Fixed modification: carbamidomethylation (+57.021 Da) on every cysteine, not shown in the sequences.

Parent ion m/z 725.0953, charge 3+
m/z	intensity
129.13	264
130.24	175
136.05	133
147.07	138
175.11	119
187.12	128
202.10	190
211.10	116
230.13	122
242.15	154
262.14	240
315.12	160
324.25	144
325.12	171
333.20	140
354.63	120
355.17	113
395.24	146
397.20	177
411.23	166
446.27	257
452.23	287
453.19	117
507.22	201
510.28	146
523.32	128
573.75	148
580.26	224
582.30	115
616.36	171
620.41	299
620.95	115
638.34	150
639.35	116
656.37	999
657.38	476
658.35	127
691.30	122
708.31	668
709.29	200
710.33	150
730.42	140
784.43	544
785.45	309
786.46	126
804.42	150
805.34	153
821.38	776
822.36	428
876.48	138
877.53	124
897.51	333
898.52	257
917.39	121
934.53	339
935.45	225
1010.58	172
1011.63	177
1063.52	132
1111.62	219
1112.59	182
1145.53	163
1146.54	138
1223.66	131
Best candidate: NSIHQQIIQTLIKPILADK
Confidence: almost certain
Molecular formula: C98H169N27O28
Theoretical neutral mass: 2172.2630 Da
Protein match: Stress responsive alpha-beta barrel (Tery_0681, Q118F6)
Position in protein: 72-90
Organism: Trichodesmium erythraeum
Neutral mass: 2172.264 Da
Order not shown by the fragments: N1-S2, P14-I15
Assigned peaks:
129.13	264	?
130.24	175	?
136.05	133	?
147.07	138	y1
175.11	119	?
187.12	128	?
202.10	190	b2
211.10	116	?
230.13	122	?
242.15	154	?
262.14	240	y2
315.12	160	b3
324.25	144	?
325.12	171	?
333.20	140	y3
354.63	120	b6 2+
355.17	113	?
395.24	146	?
397.20	177	?
411.23	166	b7 2+
446.27	257	y4
452.23	287	b4
453.19	117	b4 isotope
507.22	201	?
510.28	146	?
523.32	128	?
573.75	148	?
580.26	224	b5
582.30	115	b10 2+
616.36	171	?
620.41	299	y11 2+ or y16 3+
620.95	115	?
638.34	150	y6-H2O or b17 3+
639.35	116	?
656.37	999	y6
657.38	476	y6 isotope
658.35	127	?
691.30	122	b6-NH3
708.31	668	b6
709.29	200	b6 isotope
710.33	150	?
730.42	140	?
784.43	544	y7
785.45	309	y7 isotope
786.46	126	?
804.42	150	b7-NH3
805.34	153	?
821.38	776	b7
822.36	428	b7 isotope
876.48	138	?
877.53	124	?
897.51	333	y8
898.52	257	?
917.39	121	?
934.53	339	b8
935.45	225	b8 isotope
1010.58	172	y9
1011.63	177	?
1063.52	132	?
1111.62	219	y10
1112.59	182	y10 isotope
1145.53	163	?
1146.54	138	?
1223.66	131	?

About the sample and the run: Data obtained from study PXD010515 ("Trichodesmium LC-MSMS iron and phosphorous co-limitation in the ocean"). Taxon: Trichodesmium erythraeum IMS101. Experimental condition: strain: IMS101. enzyme=trypsin. Acquisition instrument: Orbitrap Fusion. The fragment scans are low resolution (about ±0.5 m/z).